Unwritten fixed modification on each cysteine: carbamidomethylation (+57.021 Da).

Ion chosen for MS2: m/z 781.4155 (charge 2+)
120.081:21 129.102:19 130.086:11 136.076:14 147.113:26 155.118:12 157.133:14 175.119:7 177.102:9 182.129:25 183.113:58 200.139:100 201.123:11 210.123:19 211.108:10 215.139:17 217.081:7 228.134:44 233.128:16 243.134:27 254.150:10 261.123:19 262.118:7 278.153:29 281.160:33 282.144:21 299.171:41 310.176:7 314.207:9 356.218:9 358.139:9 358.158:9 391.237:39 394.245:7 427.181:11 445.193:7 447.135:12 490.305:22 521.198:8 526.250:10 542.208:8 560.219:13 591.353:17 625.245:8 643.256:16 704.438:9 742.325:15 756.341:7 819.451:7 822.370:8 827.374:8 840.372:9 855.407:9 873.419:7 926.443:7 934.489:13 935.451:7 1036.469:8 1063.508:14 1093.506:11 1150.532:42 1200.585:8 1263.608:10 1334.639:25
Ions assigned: [(147.113, "y1"), (278.153, "y2"), (391.237, "y3"), (490.305, "y4"), (591.353, "y5"), (704.438, "y6"), (934.489, "y8"), (228.134, "b2"), (299.171, "b3"), (129.102, "y1-H2O"), (130.086, "y1-NH3"), (261.123, "y2-NH3"), (210.123, "b2-H2O"), (211.108, "b2-NH3"), (281.160, "b3-H2O"), (282.144, "b3-NH3"), (394.245, "b4-H2O"), (840.372, "b8-H2O"), (200.139, "a2"), (183.113, "internal LS-H2O"), (201.123, "internal LS"), (215.139, "internal LT"), (217.081, "internal SE"), (314.207, "internal LTV"), (445.193, "internal LSED"), (447.135, "internal SEDD")]
Peptide: QVALSEDDLTVLMK
P(correct): 99%
Close rivals: none
Elemental formula: C67H116N16O24S | Precursor mass error: +6.1 ppm | Intensity explained: 57% | Cleavages seen: 9 of 13 | Protein match: Intermembrane lipid transfer protein VPS13C (VPS13C, Q709C8) | Protein's organism: Homo sapiens | Precursor neutral mass: 1560.816 Da

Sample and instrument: Sample from Homo sapiens. The sample: clinical group: histologically normal; time: adult; material: CD8+ T cells; extract: basic reversed-phase peptide fractionation; method: basic reversed-phase fractionation, LTQ Orbitrap Elite; fraction: 13. Fragment ions were generated by HCD.